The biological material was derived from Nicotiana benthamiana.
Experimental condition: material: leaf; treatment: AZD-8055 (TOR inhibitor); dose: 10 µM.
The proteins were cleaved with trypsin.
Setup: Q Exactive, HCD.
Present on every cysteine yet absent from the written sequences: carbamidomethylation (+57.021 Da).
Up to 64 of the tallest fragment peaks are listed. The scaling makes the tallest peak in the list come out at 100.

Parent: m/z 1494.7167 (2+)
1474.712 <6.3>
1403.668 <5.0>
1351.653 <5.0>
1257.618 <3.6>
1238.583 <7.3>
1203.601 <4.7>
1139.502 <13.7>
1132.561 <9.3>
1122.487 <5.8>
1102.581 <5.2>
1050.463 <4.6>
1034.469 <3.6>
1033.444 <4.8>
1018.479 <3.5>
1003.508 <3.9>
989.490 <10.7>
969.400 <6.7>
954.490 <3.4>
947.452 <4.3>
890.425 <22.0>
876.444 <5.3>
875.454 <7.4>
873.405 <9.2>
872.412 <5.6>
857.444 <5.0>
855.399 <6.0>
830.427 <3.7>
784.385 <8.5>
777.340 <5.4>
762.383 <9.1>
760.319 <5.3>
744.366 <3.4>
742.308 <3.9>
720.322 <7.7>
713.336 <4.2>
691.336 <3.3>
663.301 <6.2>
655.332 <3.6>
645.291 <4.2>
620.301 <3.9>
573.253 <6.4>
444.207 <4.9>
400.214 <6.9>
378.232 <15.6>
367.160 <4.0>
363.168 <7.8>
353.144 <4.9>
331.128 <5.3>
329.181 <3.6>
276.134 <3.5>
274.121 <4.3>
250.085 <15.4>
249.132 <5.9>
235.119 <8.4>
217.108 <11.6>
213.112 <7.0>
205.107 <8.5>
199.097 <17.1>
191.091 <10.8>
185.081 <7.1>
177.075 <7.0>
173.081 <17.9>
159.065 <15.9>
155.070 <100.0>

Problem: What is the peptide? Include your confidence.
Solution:
1. FQSSAVAALQEAAEAYLVGLFEDTNLCA (firm)

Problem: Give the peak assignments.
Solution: {"250.085": "y2", "276.134": "b2", "329.181": "int. TNL", "363.168": "b3", "444.207": "int. DTNL", "620.301": "b6", "691.336": "b7", "744.366": "b8-H2O", "762.383": "b8", "857.444": "b9-H2O", "875.454": "b9", "969.400": "y8", "1003.508": "b10", "1122.487": "y10-NH3", "1132.561": "b11", "1139.502": "y10", "1203.601": "b12", "1238.583": "y11", "1257.618": "b13-NH3", "1351.653": "y12", "1403.668": "b14", "1474.712": "b15"}

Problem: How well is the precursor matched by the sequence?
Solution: Calculation gives m/z 1494.7184, hence an error of -1.1 ppm.

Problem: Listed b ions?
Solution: b2, b3, b6, b7, b8, b9, b10, b11, b12, b14 and b15.

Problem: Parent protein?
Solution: Histone H3.2 (B34, Q76MV0, Nicotiana tabacum), residues 85 to 112 (shared; other genes: 2).